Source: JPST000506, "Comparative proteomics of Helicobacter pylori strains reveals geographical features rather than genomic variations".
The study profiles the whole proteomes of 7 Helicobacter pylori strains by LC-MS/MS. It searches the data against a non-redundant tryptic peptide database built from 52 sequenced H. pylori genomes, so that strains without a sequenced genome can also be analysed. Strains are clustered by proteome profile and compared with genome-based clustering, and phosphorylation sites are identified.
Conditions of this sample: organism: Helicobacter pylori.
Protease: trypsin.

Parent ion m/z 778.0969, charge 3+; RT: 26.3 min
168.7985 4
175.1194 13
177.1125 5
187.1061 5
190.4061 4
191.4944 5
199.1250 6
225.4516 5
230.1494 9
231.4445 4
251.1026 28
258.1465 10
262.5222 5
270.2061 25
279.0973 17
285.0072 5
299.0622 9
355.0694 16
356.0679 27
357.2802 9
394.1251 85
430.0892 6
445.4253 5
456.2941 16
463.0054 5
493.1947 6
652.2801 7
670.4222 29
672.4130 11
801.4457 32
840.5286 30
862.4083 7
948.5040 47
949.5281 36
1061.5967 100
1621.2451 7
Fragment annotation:
175.1194 → y1 +R
456.2941 → y4 +PIA
670.4222 → y6 +LT
840.5286 → y8 +GI
258.1465 → b2 +[Carbamidomethyl]-SI
652.2801 → b5 +YAC[Carbamidomethyl]
862.4083 → b7 +PI
230.1494 → a2
First choice: [Carbamidomethyl]-SIYAC[Carbamidomethyl]PILFLQEGILTPIAR (less likely)